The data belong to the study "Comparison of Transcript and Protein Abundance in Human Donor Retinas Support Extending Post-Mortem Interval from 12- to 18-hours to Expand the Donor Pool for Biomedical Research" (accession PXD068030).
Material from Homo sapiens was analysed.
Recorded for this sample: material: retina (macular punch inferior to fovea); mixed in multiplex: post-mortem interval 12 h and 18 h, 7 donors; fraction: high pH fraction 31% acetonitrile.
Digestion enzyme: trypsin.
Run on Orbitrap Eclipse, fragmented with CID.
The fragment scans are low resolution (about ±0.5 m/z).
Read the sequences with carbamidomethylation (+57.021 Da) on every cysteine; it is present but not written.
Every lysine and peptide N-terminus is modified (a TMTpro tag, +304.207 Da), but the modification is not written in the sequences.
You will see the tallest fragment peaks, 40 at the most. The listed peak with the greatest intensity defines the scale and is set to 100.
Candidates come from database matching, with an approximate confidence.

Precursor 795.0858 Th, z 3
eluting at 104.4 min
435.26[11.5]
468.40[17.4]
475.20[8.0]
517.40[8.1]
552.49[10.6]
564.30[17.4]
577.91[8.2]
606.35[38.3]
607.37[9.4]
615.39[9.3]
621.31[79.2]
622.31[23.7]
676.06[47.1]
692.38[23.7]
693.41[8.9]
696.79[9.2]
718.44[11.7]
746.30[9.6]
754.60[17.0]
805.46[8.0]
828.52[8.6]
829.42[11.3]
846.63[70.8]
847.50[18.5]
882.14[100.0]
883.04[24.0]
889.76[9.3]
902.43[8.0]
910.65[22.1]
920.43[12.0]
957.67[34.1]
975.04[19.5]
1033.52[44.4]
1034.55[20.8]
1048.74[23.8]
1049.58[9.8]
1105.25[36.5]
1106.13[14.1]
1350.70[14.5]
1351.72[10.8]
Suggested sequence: LGMPGCLPVYDALAGEFIR (almost certain, 99%)
Mods: only the fixed ones; Chemical formula: C102[13C]7H172N24[15N]2O29S2; Monoisotopic mass: 2382.2401 Da; Mass error: -1.9 ppm; Bonds covered: 14 of 18; Source protein: Endoplasmic reticulum resident protein 29 (ERP29, P30040); Protein positions: 152-170; Organism: Homo sapiens; Neutral mass: 2382.236 Da; Peptide ends: one end was not made by the enzyme
Explained peaks: 435.26 y3 | 564.30 y4 | 621.31 y5 | 692.38 y6 | 805.46 y7 | 577.91 y10++ | 1350.70 y12 | 676.06 y12++ | 889.76 y16++ | 475.20 b2 | 606.35 b3 | 920.43 b6 | 1033.52 b7 | 517.40 b7++ | 615.39 b9++ | 696.79 b10++ | 754.60 b11++ | 846.63 b13++ | 882.14 b14++ | 910.65 b15++ | 1048.74 b17++ | 1105.25 b18++ | 902.43 b6-H2O | 607.37 b3 M+1 | 622.31 y5 M+1 | 693.41 y6 M+1 | 1034.55 b7 M+1 | 1351.72 y12 M+1